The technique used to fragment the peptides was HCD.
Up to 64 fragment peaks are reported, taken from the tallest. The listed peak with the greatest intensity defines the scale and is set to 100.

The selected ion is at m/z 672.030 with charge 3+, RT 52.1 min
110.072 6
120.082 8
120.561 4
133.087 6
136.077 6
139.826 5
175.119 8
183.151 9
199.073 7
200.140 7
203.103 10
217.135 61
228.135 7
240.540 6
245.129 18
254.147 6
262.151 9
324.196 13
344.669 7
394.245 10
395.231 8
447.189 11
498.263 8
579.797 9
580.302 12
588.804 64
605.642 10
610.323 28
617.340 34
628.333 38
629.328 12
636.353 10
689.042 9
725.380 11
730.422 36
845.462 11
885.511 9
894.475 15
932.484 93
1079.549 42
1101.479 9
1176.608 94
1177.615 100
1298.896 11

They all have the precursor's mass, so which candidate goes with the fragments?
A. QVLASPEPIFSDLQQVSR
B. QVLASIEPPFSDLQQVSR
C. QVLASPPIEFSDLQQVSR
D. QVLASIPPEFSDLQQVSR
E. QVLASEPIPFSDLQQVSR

E
Matched b and y ions stand at 9 for A, 10 for B, 8 for C, 8 for D and 12 for E.

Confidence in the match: almost certain, 99%
Explained peaks:
120.082 → imm(F)
175.119 → y1+
200.140 → a2+
228.135 → b2+
245.129 → y2-NH3+
262.151 → y2+
324.196 → b3-NH3+
394.245 → b4-H2O+
395.231 → b4-NH3+
447.189 → int PFSD
579.797 → y10-H2O++
580.302 → y10-H2O++ M+1
588.804 → y10++
610.323 → b6-H2O+
617.340 → y5+
628.333 → b6+
725.380 → b7+
730.422 → y6+
845.462 → y7+
932.484 → y8+
1079.549 → y9+
1176.608 → y10+
1177.615 → y10+ M+1